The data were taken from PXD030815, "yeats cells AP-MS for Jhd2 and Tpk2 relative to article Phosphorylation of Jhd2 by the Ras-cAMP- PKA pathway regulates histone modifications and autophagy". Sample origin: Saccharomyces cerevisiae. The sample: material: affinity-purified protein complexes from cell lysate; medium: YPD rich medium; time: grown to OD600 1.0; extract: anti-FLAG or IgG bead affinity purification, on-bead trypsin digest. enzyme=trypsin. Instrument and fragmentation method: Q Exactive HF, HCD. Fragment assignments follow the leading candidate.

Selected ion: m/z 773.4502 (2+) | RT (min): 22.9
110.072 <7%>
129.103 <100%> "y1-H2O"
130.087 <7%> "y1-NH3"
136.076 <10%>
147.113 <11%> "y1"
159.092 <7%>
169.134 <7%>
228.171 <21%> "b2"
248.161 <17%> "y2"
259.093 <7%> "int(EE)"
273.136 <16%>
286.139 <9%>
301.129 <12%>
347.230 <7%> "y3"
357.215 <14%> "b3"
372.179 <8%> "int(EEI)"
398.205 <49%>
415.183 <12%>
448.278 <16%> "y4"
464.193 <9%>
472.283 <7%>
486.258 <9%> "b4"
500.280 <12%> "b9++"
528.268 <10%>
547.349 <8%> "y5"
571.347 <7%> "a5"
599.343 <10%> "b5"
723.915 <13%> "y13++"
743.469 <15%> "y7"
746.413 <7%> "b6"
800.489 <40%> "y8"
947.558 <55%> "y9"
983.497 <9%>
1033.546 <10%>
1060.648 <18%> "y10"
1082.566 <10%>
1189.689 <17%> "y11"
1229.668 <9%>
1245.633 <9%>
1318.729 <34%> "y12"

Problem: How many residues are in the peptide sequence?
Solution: Residue count: 14.

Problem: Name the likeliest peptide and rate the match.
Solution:
- VKEEIFGPVVTVTK: 99%

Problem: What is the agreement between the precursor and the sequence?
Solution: The mass error is +2.9 ppm, as the calculated m/z is 773.4480.

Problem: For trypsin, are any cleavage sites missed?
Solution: Count: 1. Location: after K2.

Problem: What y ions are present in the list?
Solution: y1, y2, y3, y4, y5, y7, y8, y9, y10, y11, y12 and y13.

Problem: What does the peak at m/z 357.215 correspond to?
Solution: m/z 357.215 is due to b3, that is, the first 3 residues (VKE), charge 1+.